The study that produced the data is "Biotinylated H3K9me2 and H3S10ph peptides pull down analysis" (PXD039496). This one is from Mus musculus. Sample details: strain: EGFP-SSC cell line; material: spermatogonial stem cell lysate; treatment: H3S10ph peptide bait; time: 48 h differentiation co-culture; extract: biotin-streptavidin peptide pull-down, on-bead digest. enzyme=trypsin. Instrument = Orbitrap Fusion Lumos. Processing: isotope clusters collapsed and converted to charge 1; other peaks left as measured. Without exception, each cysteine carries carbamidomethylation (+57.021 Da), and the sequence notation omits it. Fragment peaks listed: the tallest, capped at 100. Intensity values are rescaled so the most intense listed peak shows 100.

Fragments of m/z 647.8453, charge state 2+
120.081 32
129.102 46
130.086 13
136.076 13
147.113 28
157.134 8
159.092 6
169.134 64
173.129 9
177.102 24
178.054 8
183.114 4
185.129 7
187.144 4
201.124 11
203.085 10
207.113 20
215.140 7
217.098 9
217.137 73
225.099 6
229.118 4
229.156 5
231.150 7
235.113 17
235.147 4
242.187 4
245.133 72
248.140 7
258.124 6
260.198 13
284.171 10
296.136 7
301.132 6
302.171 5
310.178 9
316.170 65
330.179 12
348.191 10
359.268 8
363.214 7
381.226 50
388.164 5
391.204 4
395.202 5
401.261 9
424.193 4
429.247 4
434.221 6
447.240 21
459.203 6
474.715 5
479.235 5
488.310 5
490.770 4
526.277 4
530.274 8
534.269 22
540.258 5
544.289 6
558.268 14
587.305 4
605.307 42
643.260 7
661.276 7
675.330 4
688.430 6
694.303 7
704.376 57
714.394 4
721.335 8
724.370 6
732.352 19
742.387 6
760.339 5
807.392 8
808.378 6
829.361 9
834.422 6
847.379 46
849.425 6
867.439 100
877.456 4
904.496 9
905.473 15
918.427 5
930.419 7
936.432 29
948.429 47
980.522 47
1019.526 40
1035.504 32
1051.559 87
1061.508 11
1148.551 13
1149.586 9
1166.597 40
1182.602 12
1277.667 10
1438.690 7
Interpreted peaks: immonium F (120.081), y1-H2O+ (129.102), y1-NH3+ (130.086), y1+ (147.113), y2-H2O+ (242.187), y2+ (260.198), y3+ (359.268), b3+ (391.204), y4+ (488.310), y6+ (688.430), b6+ (694.303), b7+ (807.392), y8+ (904.496), b8-H2O+ (918.427), b8+ (936.432), y9+ (1019.526), b9+ (1035.504), y10-NH3+ (1149.586), y10+ (1166.597)
Leading candidate: KFDSESLEVLK (99%)
PTMs: none; Error: -4.3 ppm; Intensity explained: 20%; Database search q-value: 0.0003; Protein: Probable ATP-dependent RNA helicase DDX52 (Ddx52, Q8K301); Residues: 34-44; Observed mass: 1293.676 Da; Order not fixed by the main ion series: S4-E5